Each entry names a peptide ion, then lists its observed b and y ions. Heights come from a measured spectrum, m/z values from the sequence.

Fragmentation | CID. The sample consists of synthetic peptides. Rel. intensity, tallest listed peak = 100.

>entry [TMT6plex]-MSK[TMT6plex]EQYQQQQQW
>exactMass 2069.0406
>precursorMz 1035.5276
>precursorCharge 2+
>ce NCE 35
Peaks
- 361.211 1 <b1>
- 448.243 1 <b2>
- 613.336 1 <b6(2+)>
- 677.365 4 <b7(2+)>
- 717.331 2 <y5>
- 741.395 11 <b8(2+)>
- 805.501 27 <b3>
- 845.390 1 <y6>
- 855.426 5 <y11(2+)>
- 869.453 49 <b10(2+)>
- 933.483 100 <b11(2+)>
- 934.543 28 <b4>
- 1008.453 1 <y7>
- 1062.602 9 <b5>
- 1136.512 1 <y8>
- 1225.665 11 <b6>
- 1353.724 13 <b7>
- 1481.782 9 <b8>
- 1609.841 7 <b9>
- 1709.844 3 <y11>
- 1737.899 3 <b10>
//

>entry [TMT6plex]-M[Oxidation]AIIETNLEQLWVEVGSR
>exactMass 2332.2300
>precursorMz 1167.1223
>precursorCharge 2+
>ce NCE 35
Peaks
- 377.206 16 <b1>
- 418.241 28 <y4>
- 448.243 19 <b2>
- 547.283 44 <y5>
- 561.327 37 <b3>
- 646.352 47 <y6>
- 658.354 95 <y11(2+)>
- 674.411 37 <b4>
- 715.375 9 <y12(2+)>
- 765.899 9 <y13(2+)>
- 803.453 51 <b5>
- 830.420 7 <y14(2+)>
- 832.431 86 <y7>
- 886.963 9 <y15(2+)>
- 904.501 14 <b6>
- 943.505 7 <y16(2+)>
- 945.515 44 <y8>
- 979.023 42 <y17(2+)>
- 1018.544 28 <b7>
- 1073.574 86 <y9>
- 1131.628 37 <b8>
- 1202.616 58 <y10>
- 1260.671 28 <b9>
- 1315.700 33 <y11>
- 1388.729 23 <b10>
- 1429.743 58 <y12>
- 1501.813 40 <b11>
- 1530.791 100 <y13>
- 1659.834 98 <y14>
- 1687.893 14 <b12>
- 1772.918 84 <y15>
- 1786.961 12 <b13>
- 1886.002 19 <y16>
- 1916.004 9 <b14>
- 1957.039 23 <y17>
//

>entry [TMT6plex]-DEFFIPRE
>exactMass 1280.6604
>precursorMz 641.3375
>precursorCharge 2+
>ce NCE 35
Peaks
- 345.197 32 <b1>
- 401.214 23 <y3>
- 474.240 33 <b2>
- 514.298 13 <y4>
- 567.811 71 <b7(2+)>
- 621.308 18 <b3>
- 661.367 13 <y5>
- 768.377 68 <b4>
- 808.435 44 <y6>
- 881.461 100 <b5>
- 937.478 38 <y7>
- 978.513 2 <b6>
//

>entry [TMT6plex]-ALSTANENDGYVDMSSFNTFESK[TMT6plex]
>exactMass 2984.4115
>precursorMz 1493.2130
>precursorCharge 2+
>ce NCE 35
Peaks
- 463.308 9 <y2>
- 501.323 6 <b3>
- 592.350 6 <y3>
- 602.371 6 <b4>
- 673.408 10 <b5>
- 739.419 9 <y4>
- 787.451 12 <b6>
- 840.466 10 <y5>
- 916.494 17 <b7>
- 954.509 13 <y6>
- 1030.537 11 <b8>
- 1101.578 14 <y7>
- 1145.564 100 <b9>
- 1188.610 18 <y8>
- 1202.585 7 <b10>
- 1275.642 22 <y9>
- 1365.648 20 <b11>
- 1406.682 63 <y10>
- 1464.717 15 <b12>
- 1521.709 24 <y11>
- 1579.744 40 <b13>
- 1620.778 18 <y12>
- 1710.784 10 <b14>
- 1783.841 5 <y13>
- 1797.816 5 <b15>
- 1840.862 71 <y14>
- 1884.848 2 <b16>
- 1955.889 6 <y15>
//

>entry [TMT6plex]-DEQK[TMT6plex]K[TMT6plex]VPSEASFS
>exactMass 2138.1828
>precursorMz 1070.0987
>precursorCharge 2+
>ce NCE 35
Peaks
- 345.197 12 <b1>
- 474.240 7 <b2>
- 590.824 1 <y9(2+)>
- 602.298 6 <b3>
- 708.445 88 <b6(2+)>
- 724.315 21 <y7>
- 756.971 7 <b7(2+)>
- 769.453 7 <y10(2+)>
- 800.487 19 <b8(2+)>
- 823.383 13 <y8>
- 833.482 18 <y11(2+)>
- 865.009 100 <b9(2+)>
- 898.004 82 <y12(2+)>
- 900.527 59 <b10(2+)>
- 944.043 59 <b11(2+)>
- 959.556 13 <b4>
- 1017.577 79 <b12(2+)>
- 1180.641 7 <y9>
- 1316.814 25 <b5>
- 1415.883 56 <b6>
- 1537.899 4 <y10>
- 1665.958 1 <y11>
- 1795.000 4 <y12>
//

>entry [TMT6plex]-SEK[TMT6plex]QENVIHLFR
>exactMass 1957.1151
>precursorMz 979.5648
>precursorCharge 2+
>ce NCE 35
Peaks
- 317.202 2 <b1>
- 322.187 6 <y2>
- 435.271 10 <y3>
- 446.245 11 <b2>
- 572.330 33 <y4>
- 587.827 11 <b6(2+)>
- 637.361 35 <b7(2+)>
- 685.414 24 <y5>
- 693.903 32 <b8(2+)>
- 756.946 44 <y10(2+)>
- 762.433 100 <b9(2+)>
- 784.483 14 <y6>
- 803.503 18 <b3>
- 818.975 57 <b10(2+)>
- 821.467 23 <y11(2+)>
- 892.509 58 <b11(2+)>
- 898.526 54 <y7>
- 931.561 22 <b4>
- 1027.568 12 <y8>
- 1060.604 40 <b5>
- 1155.627 15 <y9>
- 1174.647 21 <b6>
- 1273.715 32 <b7>
- 1386.799 52 <b8>
- 1512.885 16 <y10>
- 1523.858 15 <b9>
- 1636.942 7 <b10>
- 1641.927 6 <y11>
- 1784.011 21 <b11>
//

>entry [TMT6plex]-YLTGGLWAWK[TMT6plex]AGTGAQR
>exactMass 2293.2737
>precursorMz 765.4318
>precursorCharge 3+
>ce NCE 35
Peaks
- 393.234 22 <b1>
- 506.318 22 <b2>
- 509.304 11 <y8(2+)>
- 589.305 33 <y6>
- 602.343 33 <y9(2+)>
- 607.365 11 <b3>
- 637.862 33 <y10(2+)>
- 660.342 56 <y7>
- 664.387 11 <b4>
- 721.408 33 <b5>
- 730.902 33 <y11(2+)>
- 787.444 11 <y12(2+)>
- 815.954 11 <y13(2+)>
- 817.977 56 <b10(2+)>
- 834.492 44 <b6>
- 844.465 44 <y14(2+)>
- 853.495 33 <b11(2+)>
- 894.989 33 <y15(2+)>
- 932.530 33 <b13(2+)>
- 951.531 89 <y16(2+)>
- 961.040 22 <b14(2+)>
- 996.559 22 <b15(2+)>
- 1017.600 22 <y8>
- 1020.572 22 <b7>
- 1060.588 100 <b16(2+)>
- 1091.609 22 <b8>
- 1203.680 11 <y9>
- 1274.717 11 <y10>
//

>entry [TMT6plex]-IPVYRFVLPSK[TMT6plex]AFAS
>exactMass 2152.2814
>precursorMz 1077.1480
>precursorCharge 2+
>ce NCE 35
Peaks
- 343.254 13 <b1>
- 539.375 2 <b3>
- 702.439 2 <b4>
- 726.432 2 <y11(2+)>
- 752.450 3 <y5>
- 807.964 2 <y12(2+)>
- 839.482 5 <y6>
- 857.498 3 <y13(2+)>
- 858.540 6 <b5>
- 880.055 42 <b11(2+)>
- 906.024 50 <y14(2+)>
- 915.574 50 <b12(2+)>
- 936.535 58 <y7>
- 989.108 100 <b13(2+)>
- 1005.608 4 <b6>
- 1024.627 96 <b14(2+)>
- 1049.619 19 <y8>
- 1104.677 13 <b7>
- 1148.688 4 <y9>
- 1217.761 49 <b8>
- 1295.756 7 <y10>
- 1314.814 2 <b9>
- 1401.846 2 <b10>
- 1451.857 3 <y11>
- 1614.921 2 <y12>
- 1811.042 46 <y14>
//